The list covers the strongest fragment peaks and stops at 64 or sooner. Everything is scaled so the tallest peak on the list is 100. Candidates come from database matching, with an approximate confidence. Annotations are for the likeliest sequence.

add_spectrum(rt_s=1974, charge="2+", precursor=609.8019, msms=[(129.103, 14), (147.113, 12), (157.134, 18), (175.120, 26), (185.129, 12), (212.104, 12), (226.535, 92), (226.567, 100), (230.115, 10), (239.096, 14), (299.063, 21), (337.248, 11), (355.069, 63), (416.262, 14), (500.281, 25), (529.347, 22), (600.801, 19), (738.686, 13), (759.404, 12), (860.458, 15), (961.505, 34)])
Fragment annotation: y1 = 175.120, y3 = 416.262, y4 = 529.347, y6 = 759.404, y7 = 860.458, y8 = 961.505, a2 = 230.115, precursor-H2O²⁺ = 600.801
Candidates, best first: {"QETTDDILQR": 0.99}
Molecular formula: C49H83N15O21
Monoisotopic mass: 1217.5888 Da
Precursor mass error: +0.4 ppm
Intensity explained: 27%
Backbone bonds with an ion: 6 of 9
Observed mass: 1217.589 Da
Residues the ladder does not order: Q1-E2, L8-Q9

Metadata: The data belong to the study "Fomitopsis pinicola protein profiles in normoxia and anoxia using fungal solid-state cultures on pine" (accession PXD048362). The sample was sourced from Fomitopsis pinicola. Proteolytic enzyme: trypsin. Measured on Orbitrap Exploris 480.